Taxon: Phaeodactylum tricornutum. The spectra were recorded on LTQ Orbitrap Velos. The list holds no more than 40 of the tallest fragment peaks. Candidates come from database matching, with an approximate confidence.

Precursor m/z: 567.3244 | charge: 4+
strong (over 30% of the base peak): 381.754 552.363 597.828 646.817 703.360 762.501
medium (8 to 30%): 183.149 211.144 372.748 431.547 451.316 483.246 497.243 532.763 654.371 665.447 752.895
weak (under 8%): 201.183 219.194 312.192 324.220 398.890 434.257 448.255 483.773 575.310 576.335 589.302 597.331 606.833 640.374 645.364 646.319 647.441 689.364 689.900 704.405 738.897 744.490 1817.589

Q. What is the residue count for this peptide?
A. Peptide length = 14 residues.

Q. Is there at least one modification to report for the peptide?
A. Yes. Mods: an iTRAQ 8-plex tag on the N-terminus, phosphorylation on S3 and an iTRAQ 8-plex tag on K14.

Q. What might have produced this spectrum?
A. (+304.21)-RDS(+79.97)LHALDLVPLTK(+304.21)
Confidence in the match: 0.99

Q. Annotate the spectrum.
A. b(8)++ 646.817; b(8)-H3PO4++ 597.828; y(2) 552.363; b(9)++ 703.360; y(4)++ 381.754; y(4) 762.501; internal PL-CO 183.149; b(9)-H3PO4++ 654.371; b(8)+++ 431.547; y(1) 451.316; internal PL 211.144; b(6)++ 532.763; y(4)-H2O++ 372.748; b(5)++ 497.243; y(3) 665.447; b(10)++ 752.895; b(7)++ 589.302; b(6)-H3PO4++ 483.773; b(5)-H3PO4++ 448.255; internal PLT 312.192; b(2) 576.335; y(4)-H2O 744.490; b(3)-H3PO4 645.364; y(3)-H2O++ 324.220; y(3)-H2O 647.441